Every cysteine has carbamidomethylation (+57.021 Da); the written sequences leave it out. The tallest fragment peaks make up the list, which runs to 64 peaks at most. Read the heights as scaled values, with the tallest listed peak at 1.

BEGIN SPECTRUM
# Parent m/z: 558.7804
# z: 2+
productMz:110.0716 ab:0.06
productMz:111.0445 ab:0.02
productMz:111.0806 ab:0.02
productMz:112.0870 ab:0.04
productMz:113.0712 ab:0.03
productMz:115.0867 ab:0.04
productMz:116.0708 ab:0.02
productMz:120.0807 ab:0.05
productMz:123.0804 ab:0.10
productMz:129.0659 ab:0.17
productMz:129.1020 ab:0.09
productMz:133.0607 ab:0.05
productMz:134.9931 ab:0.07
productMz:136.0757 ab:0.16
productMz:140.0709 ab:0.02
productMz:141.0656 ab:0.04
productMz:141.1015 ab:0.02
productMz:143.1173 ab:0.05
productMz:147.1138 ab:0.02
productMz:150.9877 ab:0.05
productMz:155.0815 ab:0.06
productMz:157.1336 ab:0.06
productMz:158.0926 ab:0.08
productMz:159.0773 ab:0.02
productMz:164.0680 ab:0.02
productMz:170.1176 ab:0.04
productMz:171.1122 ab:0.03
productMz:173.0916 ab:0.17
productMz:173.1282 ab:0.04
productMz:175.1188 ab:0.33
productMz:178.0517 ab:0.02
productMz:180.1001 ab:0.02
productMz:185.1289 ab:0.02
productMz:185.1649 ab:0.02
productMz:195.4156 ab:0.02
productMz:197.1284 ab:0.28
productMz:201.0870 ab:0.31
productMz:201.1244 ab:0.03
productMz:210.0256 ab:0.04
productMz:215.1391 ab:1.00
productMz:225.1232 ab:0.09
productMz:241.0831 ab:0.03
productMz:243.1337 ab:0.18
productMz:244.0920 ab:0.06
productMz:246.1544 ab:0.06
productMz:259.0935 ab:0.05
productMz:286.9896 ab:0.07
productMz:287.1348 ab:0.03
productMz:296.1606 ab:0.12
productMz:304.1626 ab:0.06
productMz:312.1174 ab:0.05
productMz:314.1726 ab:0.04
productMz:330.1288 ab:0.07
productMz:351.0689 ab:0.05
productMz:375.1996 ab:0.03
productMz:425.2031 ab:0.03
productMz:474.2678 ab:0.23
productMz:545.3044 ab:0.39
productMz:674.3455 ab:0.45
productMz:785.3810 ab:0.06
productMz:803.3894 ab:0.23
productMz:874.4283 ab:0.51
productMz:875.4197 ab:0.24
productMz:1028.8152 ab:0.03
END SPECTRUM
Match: EIAEEAGIER
How sure: 0.99
Mods: none | Theoretical neutral mass: 1115.5459 Da | Error: +0.3 ppm | Share of listed intensity explained: 71% | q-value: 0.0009 | Species: Synechococcus elongatus
Explained peaks: a2 = 215.1391, y8 = 874.4283, y6 = 674.3455, y5 = 545.3044, y1 = 175.1188, int(AE) = 201.0870, y4 = 474.2678, y7 = 803.3894, b2 = 243.1337, int(AE-CO) = 173.0916, int(AG) = 129.0659, b3-H2O = 296.1606, b2-H2O = 225.1232, y1-NH3 = 158.0926, int(AEE) = 330.1288, y7-H2O = 785.3810, int(IA-CO) = 157.1336, y2 = 304.1626, int(AEE-H2O) = 312.1174, int(EE) = 259.0935, int(GI-CO) = 143.1173, b3 = 314.1726, R-NH3 immonium = 112.0870, int(EE-H2O) = 241.0831, b4-H2O = 425.2031, int(GI) = 171.1122, y2-NH3 = 287.1348, int(IA) = 185.1289

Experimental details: Sample organism: Synechococcus elongatus PCC 7942 = FACHB-805. The study looks for two-component signaling proteins in Synechococcus elongatus PCC 7942 that may sense sugar or energy status, using a strain engineered to export sucrose (CscB-SPS). Proximity labeling with APEX2 fused to RpaA, CikB, ManS or NblS mapped the protein interactors of each factor against the parent strain without the fusion. The runs here are combined search outputs for each bait-versus-control comparison. The digest was prepared with trypsin. The spectra were recorded on Q Exactive. Multiply charged fragments may be listed at their singly charged m/z, since the data were charge-deconvoluted.